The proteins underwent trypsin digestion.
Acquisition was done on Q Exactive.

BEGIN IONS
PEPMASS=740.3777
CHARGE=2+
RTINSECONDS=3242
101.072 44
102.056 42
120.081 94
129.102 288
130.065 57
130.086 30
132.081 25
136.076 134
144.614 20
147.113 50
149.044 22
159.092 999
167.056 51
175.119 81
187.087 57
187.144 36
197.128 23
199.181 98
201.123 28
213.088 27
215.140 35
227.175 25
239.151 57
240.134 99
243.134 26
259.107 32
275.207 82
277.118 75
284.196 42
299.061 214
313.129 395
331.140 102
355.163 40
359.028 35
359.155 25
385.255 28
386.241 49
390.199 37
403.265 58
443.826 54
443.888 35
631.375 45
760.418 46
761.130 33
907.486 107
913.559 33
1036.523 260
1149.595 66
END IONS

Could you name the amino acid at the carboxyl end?
K, that is, lysine.

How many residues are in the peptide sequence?
Length: 12 residues.

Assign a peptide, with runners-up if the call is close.
GSWLEFEIDQKK
Confidence in the match: confident

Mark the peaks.
101.07 imm. Q
102.06 imm. E
120.08 imm. F
129.10 y1-H2O
130.09 y1-NH3
147.11 y1
159.09 imm. W
215.14 internal LE-CO
243.13 internal LE
259.11 internal EF-H2O
275.21 y2
277.12 internal EF
313.13 b3-H2O
331.14 b3
385.26 y3-H2O
386.24 y3-NH3
390.20 internal LEF
403.27 y3
631.38 y5
760.42 y6
907.49 y7
1036.52 y8

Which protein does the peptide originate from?
DNA-directed RNA polymerase subunit beta (rpoB, A0A0B7GX19, Treponema phagedenis), residues 181 to 192; it is shared, with other genes numbering 3.